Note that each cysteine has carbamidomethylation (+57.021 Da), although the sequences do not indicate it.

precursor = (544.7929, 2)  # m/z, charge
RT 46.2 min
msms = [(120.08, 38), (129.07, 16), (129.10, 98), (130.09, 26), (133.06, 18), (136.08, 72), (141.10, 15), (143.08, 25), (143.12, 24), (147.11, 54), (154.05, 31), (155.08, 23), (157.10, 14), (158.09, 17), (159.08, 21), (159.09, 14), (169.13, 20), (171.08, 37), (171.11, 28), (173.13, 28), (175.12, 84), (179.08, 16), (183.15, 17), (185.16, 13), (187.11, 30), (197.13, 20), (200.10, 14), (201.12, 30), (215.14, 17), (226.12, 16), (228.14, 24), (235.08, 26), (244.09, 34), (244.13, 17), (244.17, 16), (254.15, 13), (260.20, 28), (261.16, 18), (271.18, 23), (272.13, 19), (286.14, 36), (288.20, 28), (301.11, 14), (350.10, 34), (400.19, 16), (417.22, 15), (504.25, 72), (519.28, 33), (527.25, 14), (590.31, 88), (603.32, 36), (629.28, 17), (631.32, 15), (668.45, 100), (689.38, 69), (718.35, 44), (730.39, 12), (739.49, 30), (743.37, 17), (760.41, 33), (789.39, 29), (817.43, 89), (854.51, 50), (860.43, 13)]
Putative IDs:
- SM[+15.9949]DAPGIIIR | confident
Modifications: oxidation on M2; Formula: C46H81N13O15S; Explained intensity: 21%; Observed mass: 1087.571 Da
Marked peaks: 158.09: y1-17 | 171.08: b2-64 | 175.12: y1 | 235.08: b2 | 271.18: y2-17 | 288.20: y2 | 350.10: b3 | 668.45: y6 | 739.49: y7 | 854.51: y8

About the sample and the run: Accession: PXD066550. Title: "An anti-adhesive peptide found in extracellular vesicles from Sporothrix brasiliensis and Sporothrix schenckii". Material from Sporothrix sp. was analysed. Proteins were subjected to digestion with trypsin. Instrument and fragmentation method: Orbitrap Exploris 480, HCD.